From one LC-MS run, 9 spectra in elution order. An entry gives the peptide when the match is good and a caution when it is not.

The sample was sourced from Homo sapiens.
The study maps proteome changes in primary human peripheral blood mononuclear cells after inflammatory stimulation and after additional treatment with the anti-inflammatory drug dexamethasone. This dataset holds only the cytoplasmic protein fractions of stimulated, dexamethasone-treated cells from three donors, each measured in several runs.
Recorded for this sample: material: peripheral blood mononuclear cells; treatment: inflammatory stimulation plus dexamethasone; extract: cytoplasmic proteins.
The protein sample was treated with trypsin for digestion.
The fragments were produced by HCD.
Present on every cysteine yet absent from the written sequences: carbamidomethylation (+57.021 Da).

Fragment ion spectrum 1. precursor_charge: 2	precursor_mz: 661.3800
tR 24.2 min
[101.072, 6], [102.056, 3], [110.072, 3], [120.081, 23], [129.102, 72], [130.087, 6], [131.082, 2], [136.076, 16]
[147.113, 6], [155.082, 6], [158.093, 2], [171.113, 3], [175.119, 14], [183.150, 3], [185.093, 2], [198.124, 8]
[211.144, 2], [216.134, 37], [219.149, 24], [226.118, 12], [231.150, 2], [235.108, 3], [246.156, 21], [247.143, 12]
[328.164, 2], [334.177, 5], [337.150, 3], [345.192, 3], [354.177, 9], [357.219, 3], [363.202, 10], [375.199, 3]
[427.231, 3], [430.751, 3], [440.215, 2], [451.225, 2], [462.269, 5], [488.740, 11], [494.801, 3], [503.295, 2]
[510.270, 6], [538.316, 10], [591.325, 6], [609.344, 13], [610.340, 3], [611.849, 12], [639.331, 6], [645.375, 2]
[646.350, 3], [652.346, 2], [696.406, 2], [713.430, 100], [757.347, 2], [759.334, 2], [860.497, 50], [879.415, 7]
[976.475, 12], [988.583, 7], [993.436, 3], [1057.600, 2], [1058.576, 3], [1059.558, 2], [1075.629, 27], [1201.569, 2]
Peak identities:
* 175.119 = y1
* 246.156 = y2
* 375.199 = y3
* 503.295 = y4
* 713.430 = y6
* 357.219 = y6++
* 860.497 = y7
* 430.751 = y7++
* 988.583 = y8
* 494.801 = y8++
* 1075.629 = y9
* 538.316 = y9++
* 611.849 = y10++
* 247.143 = b2
* 334.177 = b3
* 462.269 = b4
* 609.344 = b5
* 158.093 = y1-NH3
* 696.406 = y6-NH3
* 1057.600 = y9-H2O
* 591.325 = b5-H2O
* 345.192 = b6-NH3++
* 219.149 = a2
* 183.150 = PI-CO internal
* 198.124 = SK-H2O internal
* 211.144 = PI internal
* 216.134 = SK internal
* 235.108 = FS internal
* 363.202 = FSK internal
* 510.270 = FSKF internal
* 102.056 = imm(E)
* 120.081 = imm(F)
Possible sequences:
#1 VFSKFPIKEAR (strong, 90%)
Precursor error: -7.5 ppm; Explained intensity: 66%

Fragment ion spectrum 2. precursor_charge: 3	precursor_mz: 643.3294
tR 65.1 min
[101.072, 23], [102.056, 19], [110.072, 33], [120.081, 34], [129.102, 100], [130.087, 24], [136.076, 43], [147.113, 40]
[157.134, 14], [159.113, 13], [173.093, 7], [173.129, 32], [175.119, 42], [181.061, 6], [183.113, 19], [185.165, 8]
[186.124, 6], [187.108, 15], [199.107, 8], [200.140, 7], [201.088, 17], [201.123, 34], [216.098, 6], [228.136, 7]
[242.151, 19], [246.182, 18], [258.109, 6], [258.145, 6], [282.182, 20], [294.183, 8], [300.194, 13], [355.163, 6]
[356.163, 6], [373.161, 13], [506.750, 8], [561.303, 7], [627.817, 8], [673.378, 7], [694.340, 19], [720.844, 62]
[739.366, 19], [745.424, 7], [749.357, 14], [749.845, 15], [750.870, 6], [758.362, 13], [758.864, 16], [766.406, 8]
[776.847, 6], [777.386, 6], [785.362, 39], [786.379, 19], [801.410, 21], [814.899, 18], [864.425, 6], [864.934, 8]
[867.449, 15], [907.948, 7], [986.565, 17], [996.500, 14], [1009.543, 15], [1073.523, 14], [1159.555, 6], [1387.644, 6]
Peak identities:
* 147.113 = y1
* 294.183 = y2
* 739.366 = y6
* 867.449 = y7
* 996.500 = y8
* 1159.555 = y9
* 1387.644 = y11
* 694.340 = y11++
* 758.362 = y12++
* 814.899 = y13++
* 864.425 = y14++
* 907.948 = y15++
* 201.123 = b2
* 300.194 = b3
* 129.102 = y1-H2O
* 130.087 = y1-NH3
* 749.357 = y12-H2O++
* 749.845 = y12-NH3++
* 183.113 = b2-H2O
* 282.182 = b3-H2O
* 758.864 = b13-NH3++
* 173.129 = a2
* 101.072 = imm(Q)
* 102.056 = imm(E)
* 120.081 = imm(F)
* 136.076 = imm(Y)
* 864.934 = y14++ 13C
Possible sequences:
#1 ISVLQNNYEKSQETFK (very strong, 99%)
Precursor error: -1.2 ppm; Explained intensity: 53%

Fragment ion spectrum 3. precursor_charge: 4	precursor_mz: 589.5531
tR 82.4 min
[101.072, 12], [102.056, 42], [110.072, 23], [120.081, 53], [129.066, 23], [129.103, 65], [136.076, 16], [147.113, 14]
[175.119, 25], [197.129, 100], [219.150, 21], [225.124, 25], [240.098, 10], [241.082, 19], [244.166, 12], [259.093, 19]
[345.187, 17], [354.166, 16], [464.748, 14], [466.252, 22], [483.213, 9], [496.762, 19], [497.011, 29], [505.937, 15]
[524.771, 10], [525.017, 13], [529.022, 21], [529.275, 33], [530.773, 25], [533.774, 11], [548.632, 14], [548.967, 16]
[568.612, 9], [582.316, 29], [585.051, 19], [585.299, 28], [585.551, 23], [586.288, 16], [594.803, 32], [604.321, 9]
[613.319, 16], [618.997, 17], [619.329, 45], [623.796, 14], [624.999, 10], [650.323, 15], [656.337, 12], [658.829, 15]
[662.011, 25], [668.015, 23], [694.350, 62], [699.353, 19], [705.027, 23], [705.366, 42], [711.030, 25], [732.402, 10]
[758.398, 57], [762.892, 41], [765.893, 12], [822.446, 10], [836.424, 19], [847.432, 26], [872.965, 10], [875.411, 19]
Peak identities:
* 175.119 = y1
* 345.187 = y5++
* 466.252 = y7++
* 530.773 = y8++
* 594.803 = y9++
* 658.829 = y10++
* 694.350 = y11++
* 758.398 = y12++
* 505.937 = y12+++
* 822.446 = y13++
* 548.632 = y13+++
* 872.965 = y14++
* 582.316 = y14+++
* 624.999 = y15+++
* 668.015 = y16+++
* 711.030 = y17+++
* 225.124 = b2
* 354.166 = b3
* 483.213 = b4
* 586.288 = y9-NH3++
* 650.323 = y10-NH3++
* 197.129 = a2
* 585.051 = precursor-H2O++++
* 585.299 = precursor-NH3++++
* 241.082 = EE-H2O internal
* 259.093 = EE internal
* 101.072 = imm(Q)
* 102.056 = imm(E)
* 548.967 = y13+++ 13C
* 585.551 = precursor-NH3++++ 13C
Possible sequences:
#1 (-17.03)-QIEEQTKKAQQELEEQTRR (very strong, 99%)
Precursor error: +0.3 ppm; Explained intensity: 50%

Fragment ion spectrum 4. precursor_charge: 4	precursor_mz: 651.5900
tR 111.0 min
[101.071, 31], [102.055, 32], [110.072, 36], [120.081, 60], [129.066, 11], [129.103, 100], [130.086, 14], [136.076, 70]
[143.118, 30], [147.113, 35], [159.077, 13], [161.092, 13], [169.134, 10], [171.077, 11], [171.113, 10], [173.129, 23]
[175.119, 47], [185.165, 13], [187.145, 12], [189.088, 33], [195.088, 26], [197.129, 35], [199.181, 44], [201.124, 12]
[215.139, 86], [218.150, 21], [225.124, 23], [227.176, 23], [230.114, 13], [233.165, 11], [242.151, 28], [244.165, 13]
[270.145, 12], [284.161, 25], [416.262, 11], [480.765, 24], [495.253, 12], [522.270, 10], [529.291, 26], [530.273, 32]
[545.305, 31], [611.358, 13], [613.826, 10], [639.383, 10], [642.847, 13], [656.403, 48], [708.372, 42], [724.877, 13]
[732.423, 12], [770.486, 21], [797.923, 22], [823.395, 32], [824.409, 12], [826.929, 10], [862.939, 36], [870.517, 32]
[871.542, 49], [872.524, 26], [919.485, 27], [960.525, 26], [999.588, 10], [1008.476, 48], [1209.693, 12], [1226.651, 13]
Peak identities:
* 175.119 = y1
* 416.262 = y3
* 545.305 = y4
* 708.372 = y5
* 823.395 = y6
* 1008.476 = y8
* 225.124 = b2-H2O
* 530.273 = b10-H2O++
* 102.055 = a1
* 215.139 = a2
* 101.071 = imm(Q)
* 110.072 = imm(H)
* 136.076 = imm(Y)
Possible sequences:
#1 ELGLGRHENAIKYLGQDYEQLR with an M+1 precursor (strong, 85%)
Explained intensity: 31%

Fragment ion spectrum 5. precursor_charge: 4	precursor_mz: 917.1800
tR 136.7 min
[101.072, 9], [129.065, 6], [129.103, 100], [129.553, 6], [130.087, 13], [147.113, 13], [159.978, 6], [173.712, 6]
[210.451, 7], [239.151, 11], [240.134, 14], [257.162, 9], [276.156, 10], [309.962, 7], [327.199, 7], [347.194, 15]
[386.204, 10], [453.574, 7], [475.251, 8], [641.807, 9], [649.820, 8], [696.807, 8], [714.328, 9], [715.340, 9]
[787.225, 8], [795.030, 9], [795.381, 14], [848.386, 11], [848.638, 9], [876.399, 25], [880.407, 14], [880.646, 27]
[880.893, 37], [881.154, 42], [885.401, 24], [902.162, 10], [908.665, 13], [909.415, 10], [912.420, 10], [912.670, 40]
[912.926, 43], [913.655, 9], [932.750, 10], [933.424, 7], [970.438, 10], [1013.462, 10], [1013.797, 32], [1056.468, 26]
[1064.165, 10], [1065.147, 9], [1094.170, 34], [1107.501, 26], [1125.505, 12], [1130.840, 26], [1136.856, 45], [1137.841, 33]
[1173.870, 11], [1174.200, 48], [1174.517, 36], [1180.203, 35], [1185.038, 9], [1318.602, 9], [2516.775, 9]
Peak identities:
* 147.113 = y1
* 276.156 = y2
* 347.194 = y3
* 475.251 = y4
* 649.820 = y10++
* 1136.856 = y27+++
* 257.162 = b2
* 386.204 = b3
* 1064.165 = b25+++
* 129.103 = y1-H2O
* 130.087 = y1-NH3
* 239.151 = b2-H2O
* 240.134 = b2-NH3
* 1013.462 = b8-NH3
* 912.420 = precursor-H2O++++
* 912.670 = precursor-NH3++++
* 101.072 = imm(Q)
* 912.926 = precursor-NH3++++ 13C
Possible sequences:
#1 KQELEEICHDLEARVEEEEERCQHLQAEK with an M+1 precursor (strong, 90%)
Explained intensity: 34%

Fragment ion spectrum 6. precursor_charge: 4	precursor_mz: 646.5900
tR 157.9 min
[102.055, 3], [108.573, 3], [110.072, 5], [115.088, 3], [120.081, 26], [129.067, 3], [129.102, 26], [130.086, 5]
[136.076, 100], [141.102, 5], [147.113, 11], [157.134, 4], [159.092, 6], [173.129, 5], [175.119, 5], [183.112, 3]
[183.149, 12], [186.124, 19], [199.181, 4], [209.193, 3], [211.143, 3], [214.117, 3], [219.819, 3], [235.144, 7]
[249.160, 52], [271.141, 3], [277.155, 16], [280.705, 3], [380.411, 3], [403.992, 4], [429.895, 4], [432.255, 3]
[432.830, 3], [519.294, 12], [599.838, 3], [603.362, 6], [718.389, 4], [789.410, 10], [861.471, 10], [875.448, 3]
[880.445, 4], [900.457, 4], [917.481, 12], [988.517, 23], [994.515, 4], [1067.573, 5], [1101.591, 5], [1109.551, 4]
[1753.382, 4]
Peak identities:
* 147.113 = y1
* 603.362 = y5
* 718.389 = y6
* 789.410 = y7
* 917.481 = y8
* 988.517 = y9
* 1101.591 = y10
* 599.838 = y11++
* 277.155 = b2
* 129.102 = y1-H2O
* 130.086 = y1-NH3
* 900.457 = y8-NH3
* 249.160 = a2
* 183.149 = PL-CO internal
* 211.143 = PL internal
* 271.141 = AQA internal
* 120.081 = imm(F)
* 136.076 = imm(Y)
* 159.092 = imm(W)
Possible sequences:
#1 YLYVDKNFINNPLAQADWAAKK with an M+1 precursor (moderate, 75%)
#2 YLYVDKN(+0.98)FINNPLAQADWAAKK (very weak, 5%)
#3 YLYVDKNFIN(+0.98)NPLAQADWAAKK (very weak, 5%)

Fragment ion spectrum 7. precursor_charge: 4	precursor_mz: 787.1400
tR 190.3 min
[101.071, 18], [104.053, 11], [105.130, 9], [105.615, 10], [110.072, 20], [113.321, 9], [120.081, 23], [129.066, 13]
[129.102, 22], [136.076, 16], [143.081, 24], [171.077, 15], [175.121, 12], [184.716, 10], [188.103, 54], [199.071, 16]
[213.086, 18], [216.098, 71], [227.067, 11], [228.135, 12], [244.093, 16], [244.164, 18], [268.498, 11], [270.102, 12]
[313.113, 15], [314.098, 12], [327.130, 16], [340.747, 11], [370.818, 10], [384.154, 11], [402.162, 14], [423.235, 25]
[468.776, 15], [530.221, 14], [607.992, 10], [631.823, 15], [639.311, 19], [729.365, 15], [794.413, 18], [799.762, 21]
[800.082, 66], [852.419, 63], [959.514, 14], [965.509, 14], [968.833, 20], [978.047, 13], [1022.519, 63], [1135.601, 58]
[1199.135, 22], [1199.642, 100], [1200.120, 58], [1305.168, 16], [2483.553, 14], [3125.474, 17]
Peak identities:
* 175.121 = y1
* 423.235 = y3
* 639.311 = y5
* 852.419 = y7
* 965.509 = y8
* 1022.519 = y9
* 1135.601 = y10
* 1199.135 = y22++
* 799.762 = y22+++
* 216.098 = b2
* 530.221 = b5
* 199.071 = b2-NH3
* 313.113 = b3-H2O
* 314.098 = b3-NH3
* 188.103 = a2
* 143.081 = AA internal
* 213.086 = PD internal
* 228.135 = IN internal
* 244.093 = DQ internal
* 327.130 = PDN internal
* 402.162 = DQAS internal
* 101.071 = imm(Q)
* 104.053 = imm(M)
* 110.072 = imm(H)
* 120.081 = imm(F)
* 1199.642 = y22++ 13C
Possible sequences:
#1 NTDQASMPDNTAAQKVSHLLGINVTDFTR with an M+1 precursor (strong, 90%)
Explained intensity: 61%

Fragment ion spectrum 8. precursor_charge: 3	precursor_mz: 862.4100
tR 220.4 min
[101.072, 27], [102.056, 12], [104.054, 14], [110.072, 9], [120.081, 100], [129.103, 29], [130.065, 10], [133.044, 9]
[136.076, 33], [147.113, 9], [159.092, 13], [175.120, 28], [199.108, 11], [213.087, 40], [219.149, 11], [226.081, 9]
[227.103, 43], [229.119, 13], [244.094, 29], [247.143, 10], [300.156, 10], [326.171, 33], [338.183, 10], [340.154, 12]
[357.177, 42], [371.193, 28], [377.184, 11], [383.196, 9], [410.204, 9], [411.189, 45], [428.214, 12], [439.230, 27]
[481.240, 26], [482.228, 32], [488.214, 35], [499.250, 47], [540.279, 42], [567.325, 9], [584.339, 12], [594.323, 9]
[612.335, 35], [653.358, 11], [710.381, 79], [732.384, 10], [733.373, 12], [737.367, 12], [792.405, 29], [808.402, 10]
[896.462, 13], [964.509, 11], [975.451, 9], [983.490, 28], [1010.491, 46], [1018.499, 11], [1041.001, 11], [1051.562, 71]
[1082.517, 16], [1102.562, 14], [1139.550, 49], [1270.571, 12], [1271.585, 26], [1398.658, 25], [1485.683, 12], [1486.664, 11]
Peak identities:
* 175.120 = y1
* 338.183 = y2
* 439.230 = y3
* 540.279 = y4
* 653.358 = y5
* 710.381 = y6
* 896.462 = y7
* 1010.491 = y8
* 1139.550 = y9
* 1270.571 = y10
* 1398.658 = y12
* 1485.683 = y13
* 244.094 = b2
* 357.177 = b3
* 428.214 = b4
* 499.250 = b5
* 612.335 = b6
* 226.081 = b2-H2O
* 340.154 = b3-NH3
* 410.204 = b4-H2O
* 411.189 = b4-NH3
* 481.240 = b5-H2O
* 482.228 = b5-NH3
* 594.323 = b6-H2O
* 1082.517 = b10-NH3
* 101.072 = a1
* 584.339 = a6
* 213.087 = PD internal
* 229.119 = DL internal
* 300.156 = DLA internal
* 326.171 = IPD internal
* 371.193 = DLAA internal
* 488.214 = PDFQ internal
* 102.056 = imm(E)
* 104.054 = imm(M)
* 120.081 = imm(F)
* 136.076 = imm(Y)
* 159.092 = imm(W)
* 1271.585 = y10 13C
Possible sequences:
#1 QDLAAIPDFQSGAMENWGLTTYR with an M+1 precursor (strong, 90%)
Explained intensity: 72%

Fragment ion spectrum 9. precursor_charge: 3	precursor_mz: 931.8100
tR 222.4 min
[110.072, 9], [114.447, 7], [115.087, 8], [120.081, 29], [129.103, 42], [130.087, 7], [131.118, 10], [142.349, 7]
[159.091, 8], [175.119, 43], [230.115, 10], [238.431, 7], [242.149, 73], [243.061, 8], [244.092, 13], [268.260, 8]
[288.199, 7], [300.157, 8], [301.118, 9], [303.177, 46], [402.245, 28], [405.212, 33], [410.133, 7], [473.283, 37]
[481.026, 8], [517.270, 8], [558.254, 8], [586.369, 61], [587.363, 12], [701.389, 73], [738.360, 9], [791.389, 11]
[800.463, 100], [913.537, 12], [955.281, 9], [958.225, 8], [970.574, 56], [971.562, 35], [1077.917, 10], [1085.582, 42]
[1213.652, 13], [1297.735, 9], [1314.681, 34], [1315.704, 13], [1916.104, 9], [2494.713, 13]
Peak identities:
* 175.119 = y1
* 303.177 = y3
* 402.245 = y4
* 473.283 = y5
* 586.369 = y6
* 701.389 = y7
* 800.463 = y8
* 913.537 = y9
* 970.574 = y10
* 1085.582 = y11
* 1213.652 = y12
* 242.149 = b2
* 405.212 = b3
* 230.115 = TQ internal
* 244.092 = QD internal
* 300.157 = DLA internal
* 120.081 = imm(F)
Possible sequences:
#1 LQYFGQALSGGQDLTQDGLVDLAVGAR with an M+1 precursor (moderate, 70%)
#2 LQYFGQ(+0.98)ALSGGQDLTQDGLVDLAVGAR (very weak, 10%)
#3 LQYFGQALSGGQ(+0.98)DLTQDGLVDLAVGAR (very weak, 10%)